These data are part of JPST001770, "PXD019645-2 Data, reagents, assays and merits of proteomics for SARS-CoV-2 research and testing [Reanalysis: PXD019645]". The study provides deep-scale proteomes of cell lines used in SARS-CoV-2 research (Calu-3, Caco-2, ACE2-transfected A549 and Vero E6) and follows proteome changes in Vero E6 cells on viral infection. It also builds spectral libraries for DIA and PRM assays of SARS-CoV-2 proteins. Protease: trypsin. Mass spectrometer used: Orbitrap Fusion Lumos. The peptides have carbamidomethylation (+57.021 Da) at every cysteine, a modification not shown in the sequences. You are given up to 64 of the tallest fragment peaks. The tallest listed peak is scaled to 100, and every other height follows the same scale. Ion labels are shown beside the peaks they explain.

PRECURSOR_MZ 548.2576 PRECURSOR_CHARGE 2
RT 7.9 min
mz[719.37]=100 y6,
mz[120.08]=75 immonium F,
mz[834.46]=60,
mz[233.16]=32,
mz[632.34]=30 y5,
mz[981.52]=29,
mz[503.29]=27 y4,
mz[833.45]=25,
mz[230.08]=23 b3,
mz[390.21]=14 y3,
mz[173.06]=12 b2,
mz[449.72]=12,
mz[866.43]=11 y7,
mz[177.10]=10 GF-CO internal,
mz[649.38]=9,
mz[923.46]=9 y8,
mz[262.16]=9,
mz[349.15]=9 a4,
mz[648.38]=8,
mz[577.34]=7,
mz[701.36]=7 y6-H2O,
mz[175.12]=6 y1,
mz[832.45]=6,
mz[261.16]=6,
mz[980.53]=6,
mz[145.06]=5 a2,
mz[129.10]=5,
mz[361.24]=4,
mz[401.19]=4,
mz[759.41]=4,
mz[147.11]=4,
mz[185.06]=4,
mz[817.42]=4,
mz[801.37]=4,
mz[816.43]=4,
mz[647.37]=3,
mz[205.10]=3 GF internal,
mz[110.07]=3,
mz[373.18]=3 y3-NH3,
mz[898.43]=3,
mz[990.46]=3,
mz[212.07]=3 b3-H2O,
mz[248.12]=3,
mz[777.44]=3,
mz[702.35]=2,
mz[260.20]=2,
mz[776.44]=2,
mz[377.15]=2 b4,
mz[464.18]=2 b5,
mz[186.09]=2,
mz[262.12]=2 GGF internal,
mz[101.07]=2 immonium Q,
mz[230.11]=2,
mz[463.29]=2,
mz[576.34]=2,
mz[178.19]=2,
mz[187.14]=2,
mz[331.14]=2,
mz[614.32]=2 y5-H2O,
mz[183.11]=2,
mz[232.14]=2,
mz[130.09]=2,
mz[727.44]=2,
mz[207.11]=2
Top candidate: DGGFSELQSR 99%
Modified residues: none | Molecular formula: C45H70N14O18 | Monoisotopic mass: 1094.4993 Da | Precursor error: +1.3 ppm | Share of listed intensity explained: 55% | Backbone bonds with an ion: 7 of 9 | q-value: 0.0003 | Observed mass: 1094.501 Da